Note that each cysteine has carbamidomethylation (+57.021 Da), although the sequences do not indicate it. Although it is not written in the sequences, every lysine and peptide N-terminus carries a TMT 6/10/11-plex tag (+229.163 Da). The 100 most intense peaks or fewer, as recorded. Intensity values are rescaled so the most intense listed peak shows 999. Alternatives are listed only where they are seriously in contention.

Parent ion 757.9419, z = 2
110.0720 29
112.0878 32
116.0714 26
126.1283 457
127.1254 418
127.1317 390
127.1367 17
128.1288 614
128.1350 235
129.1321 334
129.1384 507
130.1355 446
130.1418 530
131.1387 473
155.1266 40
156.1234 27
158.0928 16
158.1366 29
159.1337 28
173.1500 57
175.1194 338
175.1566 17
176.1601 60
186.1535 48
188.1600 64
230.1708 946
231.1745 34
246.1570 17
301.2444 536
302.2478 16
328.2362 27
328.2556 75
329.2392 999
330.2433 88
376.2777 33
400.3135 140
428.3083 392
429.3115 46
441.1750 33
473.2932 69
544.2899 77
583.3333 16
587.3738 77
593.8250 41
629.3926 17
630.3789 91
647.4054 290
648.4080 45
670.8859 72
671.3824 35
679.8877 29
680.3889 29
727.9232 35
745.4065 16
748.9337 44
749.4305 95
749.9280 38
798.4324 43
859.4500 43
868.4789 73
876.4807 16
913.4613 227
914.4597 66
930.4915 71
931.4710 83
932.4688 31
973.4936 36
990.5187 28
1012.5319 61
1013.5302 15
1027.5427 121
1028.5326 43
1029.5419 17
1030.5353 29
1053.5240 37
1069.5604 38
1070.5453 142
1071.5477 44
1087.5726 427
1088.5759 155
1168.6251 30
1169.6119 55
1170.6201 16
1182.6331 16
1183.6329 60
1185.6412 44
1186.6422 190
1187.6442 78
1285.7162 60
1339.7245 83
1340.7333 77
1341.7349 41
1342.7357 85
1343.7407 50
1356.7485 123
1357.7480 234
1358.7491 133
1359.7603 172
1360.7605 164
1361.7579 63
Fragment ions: 112.0878 imm(R-NH3), 126.1283 tag reporter, 127.1254 tag reporter, 127.1317 tag reporter, 127.1367 tag reporter, 128.1288 tag reporter, 128.1350 tag reporter, 129.1321 tag reporter, 129.1384 tag reporter, 130.1355 tag reporter, 130.1418 tag reporter, 131.1387 tag reporter, 158.0928 y(1)-NH3, 175.1194 y(1), 230.1708 whole tag, 231.1745 whole tag+i, 301.2444 a(1), 302.2478 a(1)+i, 329.2392 b(1), 330.2433 b(1)+i, 400.3135 a(2), 428.3083 b(2), 429.3115 b(2)+i, 441.1750 internal-PNND, 473.2932 internal-DK, 544.2899 y(7)^2, 593.8250 y(8)^2, 629.3926 y(3)-H2O, 630.3789 y(3)-NH3, 647.4054 y(3), 648.4080 y(3)+i, 670.8859 b(8)^2, 671.3824 b(8)^2+i, 745.4065 y(4)-NH3, 748.9337 parent-H2O^2, 749.4305 parent-NH3^2, 749.9280 parent-NH3^2+i, 798.4324 internal-PNNDK, 859.4500 y(5)-NH3, 868.4789 b(6), 876.4807 y(5), 913.4613 internal-PNNDKD, 914.4597 internal-PNNDKD+i, 973.4936 y(6)-NH3, 990.5187 y(6), 1069.5604 y(7)-H2O, 1070.5453 y(7)-NH3, 1071.5477 y(7)-NH3+i, 1087.5726 y(7), 1088.5759 y(7)+i, 1168.6251 y(8)-H2O, 1169.6119 y(8)-NH3, 1170.6201 y(8)-NH3+i, 1186.6422 y(8), 1187.6442 y(8)+i
Proposed peptide: VVPNNDKDR
Estimated confidence: firm
Mass error: +4.9 ppm
Share of listed intensity explained: 80%
Bond coverage: 6 of 8
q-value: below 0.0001
Protein: Filamin-C (Flnc, Q8VHX6)
Location: 327-335
Organism: Mus musculus

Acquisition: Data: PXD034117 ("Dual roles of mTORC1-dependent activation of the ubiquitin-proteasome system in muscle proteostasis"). The sample was sourced from Mus musculus. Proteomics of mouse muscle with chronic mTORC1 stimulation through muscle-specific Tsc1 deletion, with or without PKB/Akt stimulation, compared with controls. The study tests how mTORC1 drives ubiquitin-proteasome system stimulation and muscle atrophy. Protease: trypsin. Spectrometer: Q Exactive HF.